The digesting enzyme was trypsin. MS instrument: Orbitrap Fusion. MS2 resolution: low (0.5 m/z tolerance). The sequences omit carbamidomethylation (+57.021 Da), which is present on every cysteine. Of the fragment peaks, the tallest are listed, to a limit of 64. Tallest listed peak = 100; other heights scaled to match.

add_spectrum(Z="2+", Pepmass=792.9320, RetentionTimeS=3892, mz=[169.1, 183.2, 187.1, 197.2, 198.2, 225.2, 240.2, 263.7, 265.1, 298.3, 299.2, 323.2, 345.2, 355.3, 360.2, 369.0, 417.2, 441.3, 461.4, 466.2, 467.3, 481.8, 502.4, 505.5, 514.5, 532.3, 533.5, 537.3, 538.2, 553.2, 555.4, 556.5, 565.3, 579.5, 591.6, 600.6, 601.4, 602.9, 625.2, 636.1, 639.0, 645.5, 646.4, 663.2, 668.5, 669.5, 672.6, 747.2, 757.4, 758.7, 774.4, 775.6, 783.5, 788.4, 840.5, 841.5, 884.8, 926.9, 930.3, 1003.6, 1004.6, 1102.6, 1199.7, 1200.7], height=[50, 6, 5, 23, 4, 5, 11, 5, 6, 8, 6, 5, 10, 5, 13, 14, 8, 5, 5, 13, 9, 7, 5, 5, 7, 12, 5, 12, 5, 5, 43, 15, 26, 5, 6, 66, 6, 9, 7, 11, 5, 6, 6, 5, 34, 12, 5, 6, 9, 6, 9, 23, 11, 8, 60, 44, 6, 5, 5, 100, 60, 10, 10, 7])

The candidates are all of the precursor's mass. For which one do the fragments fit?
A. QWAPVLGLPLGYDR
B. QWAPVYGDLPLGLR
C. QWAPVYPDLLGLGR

Option B, QWAPVYGDLPLGLR.

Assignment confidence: 0.99
Labelled peaks:
ion	m/z
y3	345.2
y5	555.4
y6	668.5
y7	783.5
y8	840.5
y9	1003.6
y9²⁺	502.4
y10	1102.6
y11	1199.7
y11²⁺	600.6
y12²⁺	636.1
y4-NH3	441.3
y5-H2O	537.3
b2-NH3	298.3
b4-NH3	466.2
b5-NH3	565.3
a7	774.4
y5-H2O+i	538.2
y5+i	556.5
y6+i	669.5
y9+i	1004.6
y11+i	1200.7